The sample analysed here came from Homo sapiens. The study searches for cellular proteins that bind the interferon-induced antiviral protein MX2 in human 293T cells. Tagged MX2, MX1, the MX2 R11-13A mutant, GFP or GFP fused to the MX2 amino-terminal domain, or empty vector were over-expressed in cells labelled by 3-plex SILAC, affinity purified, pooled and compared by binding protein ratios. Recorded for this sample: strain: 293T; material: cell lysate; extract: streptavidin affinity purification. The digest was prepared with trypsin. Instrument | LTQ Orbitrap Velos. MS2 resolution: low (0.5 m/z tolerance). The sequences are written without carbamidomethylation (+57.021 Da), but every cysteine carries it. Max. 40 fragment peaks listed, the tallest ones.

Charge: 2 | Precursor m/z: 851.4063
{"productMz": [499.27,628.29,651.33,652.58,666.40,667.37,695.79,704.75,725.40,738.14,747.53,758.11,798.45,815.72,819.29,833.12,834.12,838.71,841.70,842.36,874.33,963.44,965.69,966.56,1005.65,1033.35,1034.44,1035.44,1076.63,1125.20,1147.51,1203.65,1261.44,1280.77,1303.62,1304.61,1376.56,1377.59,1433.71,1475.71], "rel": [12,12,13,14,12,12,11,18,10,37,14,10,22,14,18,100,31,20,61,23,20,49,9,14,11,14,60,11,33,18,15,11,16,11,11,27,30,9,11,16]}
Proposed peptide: ILVDNLCDMEMVNK(+8.01) (confident, 99%)
Mods: a heavy SILAC label on K14
Error: -2.7 ppm
Share of listed intensity explained: 34%
Cleavages seen: 9 of 13
Source protein: Protein phosphatase 1 regulatory subunit 12A (PPP1R12A, O14974)
Protein's organism: Homo sapiens
Measured neutral mass: 1700.798 Da
Stretches of unproven order: D8-M9, M11-V12, N13-K14
Interpreted peaks: 1034.44 -> y8+, 738.14 -> y12++, 1376.56 -> y11+, 842.36 -> prec-H2O++, 874.33 -> y7+, 1475.71 -> y12+, 1261.44 -> y10+, 1147.51 -> y9+, 651.33 -> b6-NH3+, 628.29 -> y5+, 499.27 -> y4+, 1433.71 -> b12+, 1035.44 -> y8+ iso1, 1203.65 -> b10+, 1377.59 -> y11+ iso1